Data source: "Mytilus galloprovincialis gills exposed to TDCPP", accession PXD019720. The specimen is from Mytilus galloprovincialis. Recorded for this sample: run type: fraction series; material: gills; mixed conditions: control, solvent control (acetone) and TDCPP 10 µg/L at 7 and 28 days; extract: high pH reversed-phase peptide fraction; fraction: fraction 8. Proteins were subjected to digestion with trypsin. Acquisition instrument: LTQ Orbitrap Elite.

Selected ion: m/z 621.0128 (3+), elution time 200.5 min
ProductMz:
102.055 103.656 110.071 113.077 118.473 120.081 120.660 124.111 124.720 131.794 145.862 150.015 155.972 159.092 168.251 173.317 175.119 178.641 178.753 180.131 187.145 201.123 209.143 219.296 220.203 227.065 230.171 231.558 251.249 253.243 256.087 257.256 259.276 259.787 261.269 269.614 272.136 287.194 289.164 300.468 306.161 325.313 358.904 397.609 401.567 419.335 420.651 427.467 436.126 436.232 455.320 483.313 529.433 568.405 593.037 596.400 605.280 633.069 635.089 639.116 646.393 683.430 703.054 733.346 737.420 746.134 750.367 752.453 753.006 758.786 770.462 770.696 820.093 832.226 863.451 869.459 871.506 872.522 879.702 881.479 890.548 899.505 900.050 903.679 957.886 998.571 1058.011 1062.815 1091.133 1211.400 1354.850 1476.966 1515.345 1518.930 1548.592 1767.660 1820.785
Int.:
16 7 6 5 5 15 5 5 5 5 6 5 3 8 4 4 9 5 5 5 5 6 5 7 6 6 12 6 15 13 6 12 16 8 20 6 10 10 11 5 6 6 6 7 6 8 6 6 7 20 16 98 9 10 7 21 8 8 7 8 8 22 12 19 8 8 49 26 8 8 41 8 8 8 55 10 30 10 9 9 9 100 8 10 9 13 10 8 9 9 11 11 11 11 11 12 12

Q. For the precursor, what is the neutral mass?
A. That works out to 1860.017 Da: (m/z − 1.00728) × 3.

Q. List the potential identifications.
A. (+229.16)-GPVLSSEVLQWFNR, confident, 99%

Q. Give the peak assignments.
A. 102.06 is imm(E) | 120.08 is imm(F) | 159.09 is imm(W) | 175.12 is y(1) | 201.12 is internal LS | 230.17 is intact tag | 272.14 is y(2)-NH3 | 287.19 is b(1) | 289.16 is y(2) | 436.23 is y(3) | 455.32 is a(3) | 483.31 is b(3) | 568.41 is a(4) | 596.40 is b(4) | 605.28 is y(4)-NH3 | 683.43 is b(5) | 733.35 is y(5)-NH3 | 750.37 is y(5) | 752.45 is b(6)-H2O | 770.46 is b(6) | 863.45 is y(6) | 871.51 is a(7) | 899.51 is b(7) | 998.57 is b(8)

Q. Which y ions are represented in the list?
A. y1, y2, y3, y5 and y6.